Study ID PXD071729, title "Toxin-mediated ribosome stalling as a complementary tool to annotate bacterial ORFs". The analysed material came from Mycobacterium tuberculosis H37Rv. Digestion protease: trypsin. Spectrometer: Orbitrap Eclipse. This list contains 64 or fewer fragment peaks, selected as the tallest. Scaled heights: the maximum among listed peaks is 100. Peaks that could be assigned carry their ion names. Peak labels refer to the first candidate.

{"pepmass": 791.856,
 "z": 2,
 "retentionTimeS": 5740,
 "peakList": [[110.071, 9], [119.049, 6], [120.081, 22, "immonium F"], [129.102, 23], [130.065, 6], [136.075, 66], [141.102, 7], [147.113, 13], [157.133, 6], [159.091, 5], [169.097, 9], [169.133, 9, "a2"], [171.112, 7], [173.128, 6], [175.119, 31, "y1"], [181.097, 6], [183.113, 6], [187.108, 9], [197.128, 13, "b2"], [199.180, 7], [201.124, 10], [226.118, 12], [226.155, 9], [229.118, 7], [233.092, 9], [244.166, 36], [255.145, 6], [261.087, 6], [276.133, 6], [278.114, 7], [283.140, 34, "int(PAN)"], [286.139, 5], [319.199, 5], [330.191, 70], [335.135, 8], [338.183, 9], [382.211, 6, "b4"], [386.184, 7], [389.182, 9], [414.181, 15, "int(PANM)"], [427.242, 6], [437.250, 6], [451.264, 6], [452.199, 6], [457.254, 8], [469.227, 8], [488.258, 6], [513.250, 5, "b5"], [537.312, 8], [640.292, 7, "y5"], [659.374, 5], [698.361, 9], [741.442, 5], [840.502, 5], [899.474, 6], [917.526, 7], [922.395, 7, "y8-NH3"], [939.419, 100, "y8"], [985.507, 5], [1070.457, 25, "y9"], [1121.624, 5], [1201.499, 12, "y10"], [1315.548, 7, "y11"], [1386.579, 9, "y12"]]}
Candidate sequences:
1. VPANMMPAMFTC[Carbamidomethyl]GR [99%]
PTMs: carbamidomethylation on C12; Molecular formula: C66H107N19O18S4; Calculated monoisotopic mass: 1581.6924 Da; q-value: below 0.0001; From protein: Putative citrate synthase 2 (citA, P9WPD3); Residues: 315-328; Taxon: Mycobacterium tuberculosis